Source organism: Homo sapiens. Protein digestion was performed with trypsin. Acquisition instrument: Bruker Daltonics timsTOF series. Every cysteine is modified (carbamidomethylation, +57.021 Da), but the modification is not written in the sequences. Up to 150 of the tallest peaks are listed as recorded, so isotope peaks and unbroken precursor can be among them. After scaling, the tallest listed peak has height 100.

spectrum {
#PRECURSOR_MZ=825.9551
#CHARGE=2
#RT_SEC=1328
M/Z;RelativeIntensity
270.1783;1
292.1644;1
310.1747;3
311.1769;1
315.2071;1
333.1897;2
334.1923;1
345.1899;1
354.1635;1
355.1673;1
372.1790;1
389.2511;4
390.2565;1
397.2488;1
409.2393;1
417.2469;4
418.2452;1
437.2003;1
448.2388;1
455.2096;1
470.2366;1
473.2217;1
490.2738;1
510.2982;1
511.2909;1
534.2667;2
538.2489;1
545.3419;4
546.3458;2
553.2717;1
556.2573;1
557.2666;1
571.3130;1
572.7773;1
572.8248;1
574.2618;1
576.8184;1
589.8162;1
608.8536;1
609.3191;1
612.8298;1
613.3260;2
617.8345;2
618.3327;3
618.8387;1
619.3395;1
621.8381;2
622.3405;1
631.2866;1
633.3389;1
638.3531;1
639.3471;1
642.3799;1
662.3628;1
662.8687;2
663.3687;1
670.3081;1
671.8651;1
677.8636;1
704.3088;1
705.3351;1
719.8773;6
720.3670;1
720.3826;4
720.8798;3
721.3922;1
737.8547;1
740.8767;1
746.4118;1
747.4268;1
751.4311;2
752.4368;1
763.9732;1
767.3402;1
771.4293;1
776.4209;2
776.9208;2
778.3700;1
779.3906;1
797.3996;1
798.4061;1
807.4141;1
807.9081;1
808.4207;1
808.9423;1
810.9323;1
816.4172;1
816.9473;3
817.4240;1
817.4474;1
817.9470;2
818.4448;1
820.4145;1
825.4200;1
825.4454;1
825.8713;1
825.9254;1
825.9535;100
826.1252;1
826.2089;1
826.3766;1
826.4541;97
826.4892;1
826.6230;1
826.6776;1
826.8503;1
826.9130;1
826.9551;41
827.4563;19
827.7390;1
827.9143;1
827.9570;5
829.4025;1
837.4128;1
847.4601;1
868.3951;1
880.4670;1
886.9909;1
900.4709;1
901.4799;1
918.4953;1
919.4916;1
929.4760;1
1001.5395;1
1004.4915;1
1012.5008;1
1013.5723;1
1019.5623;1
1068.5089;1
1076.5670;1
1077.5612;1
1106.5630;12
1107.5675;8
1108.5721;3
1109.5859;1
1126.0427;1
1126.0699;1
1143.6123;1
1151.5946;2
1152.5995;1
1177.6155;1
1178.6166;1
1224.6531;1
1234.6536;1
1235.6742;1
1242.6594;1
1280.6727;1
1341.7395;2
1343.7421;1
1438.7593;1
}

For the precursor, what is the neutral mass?
It is 1649.896 Da, since (m/z − 1.00728) × 2 gives that value.

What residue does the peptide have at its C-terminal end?
Lysine [K].

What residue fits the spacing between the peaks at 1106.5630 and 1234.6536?
Difference 128.0906, in line with lysine (K) (residue mass 128.0950).

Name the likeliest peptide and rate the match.
  VIGFKPEEIQTVYK - 0.99

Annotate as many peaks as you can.
825.9535 -> precursor++ | 1106.5630 -> y9 | 1107.5675 -> y9 M+1 | 719.8773 -> y12++ | 720.3826 -> y12++ M+1 | 389.2511 -> a4 | 417.2469 -> b4 | 545.3419 -> b5 | 720.8798 -> y12++ M+2 | 1108.5721 -> y9 M+2 | 618.3327 -> y10++ M+1 | 310.1747 -> y2 | 816.9473 -> precursor-H2O++ | 617.8345 -> y10++ | 546.3458 -> b5 M+1 | 621.8381 -> b11++ | 776.9208 -> y13++ M+1 | 776.4209 -> y13++ | 662.8687 -> b12-NH3++ | 613.3260 -> b11-NH3++ | 333.1897 -> internal GFK | 751.4311 -> y6 | 817.9470 -> precursor-H2O++ M+2 | 1341.7395 -> b12 | 390.2565 -> a4 M+1 | 270.1783 -> b3 | 612.8298 -> b11-H2O++ | 571.3130 -> b10++ | 900.4709 -> b8 | 662.3628 -> b12-H2O++ | 638.3531 -> y5 | 817.4474 -> precursor-H2O++ M+1 | 622.3405 -> b11++ M+1 | 880.4670 -> y7 | 663.3687 -> b12-NH3++ M+1 | 409.2393 -> y3 | 1224.6531 -> b11-H2O | 334.1923 -> internal GFK M+1 | 1438.7593 -> y12 | 771.4293 -> b7 | 619.3395 -> y10++ M+3 | 901.4799 -> b8 M+1 | 1242.6594 -> b11 | 510.2982 -> y4 | 311.1769 -> y2 M+1 | 1234.6536 -> y10 | 618.8387 -> y10++ M+2 | 1013.5723 -> b9 | 818.4448 -> precursor-H2O++ M+3 | 292.1644 -> y2-H2O | 752.4368 -> y6 M+1 | 609.3191 -> y10-NH3++